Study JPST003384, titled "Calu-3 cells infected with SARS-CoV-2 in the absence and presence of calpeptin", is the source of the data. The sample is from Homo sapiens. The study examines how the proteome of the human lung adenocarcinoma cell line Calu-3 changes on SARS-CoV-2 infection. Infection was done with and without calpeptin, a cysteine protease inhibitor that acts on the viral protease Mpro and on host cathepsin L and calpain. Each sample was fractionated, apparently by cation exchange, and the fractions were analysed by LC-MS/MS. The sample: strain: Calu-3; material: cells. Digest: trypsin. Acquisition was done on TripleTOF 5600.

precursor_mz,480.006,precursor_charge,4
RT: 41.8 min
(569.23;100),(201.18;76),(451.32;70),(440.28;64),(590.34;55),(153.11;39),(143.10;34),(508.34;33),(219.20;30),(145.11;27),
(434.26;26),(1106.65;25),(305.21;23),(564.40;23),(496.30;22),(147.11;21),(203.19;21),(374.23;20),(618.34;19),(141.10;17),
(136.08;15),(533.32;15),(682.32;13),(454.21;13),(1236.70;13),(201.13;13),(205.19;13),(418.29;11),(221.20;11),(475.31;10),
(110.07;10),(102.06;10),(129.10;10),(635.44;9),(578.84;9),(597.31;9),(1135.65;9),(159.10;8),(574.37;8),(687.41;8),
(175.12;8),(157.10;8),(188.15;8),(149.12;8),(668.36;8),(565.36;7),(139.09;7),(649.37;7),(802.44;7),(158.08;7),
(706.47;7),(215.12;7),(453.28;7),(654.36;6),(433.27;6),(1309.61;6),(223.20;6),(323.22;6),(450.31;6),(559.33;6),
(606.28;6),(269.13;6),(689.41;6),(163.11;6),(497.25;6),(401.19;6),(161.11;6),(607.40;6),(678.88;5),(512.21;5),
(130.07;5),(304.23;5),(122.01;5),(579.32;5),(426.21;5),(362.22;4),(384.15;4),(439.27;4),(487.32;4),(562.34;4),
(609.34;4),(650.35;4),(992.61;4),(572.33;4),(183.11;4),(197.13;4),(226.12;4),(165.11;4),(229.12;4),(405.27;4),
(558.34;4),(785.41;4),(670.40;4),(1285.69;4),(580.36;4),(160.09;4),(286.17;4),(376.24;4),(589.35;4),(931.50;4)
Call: [iTRAQ8plex]-C[Methylthio]DLEDERVVGK[iTRAQ8plex]
Estimated probability: 99%
Modifications: an iTRAQ 8-plex tag on the N-terminus, methylthio (MMTS) blocking on C1 and an iTRAQ 8-plex tag on K11
Monoisotopic mass: 1915.9957 Da
Intensity explained: 24%
Bond coverage: 8 of 10
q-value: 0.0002
Fragment assignments:
451.32 → y1+
508.34 → y2+
607.40 → y3+
706.47 → y4+
1106.65 → y7+
618.34 → y8++
454.21 → b1+
569.23 → b2+
682.32 → b3+
606.28 → b7++
609.34 → y8-H2O++
426.21 → a1+
102.06 → imm. E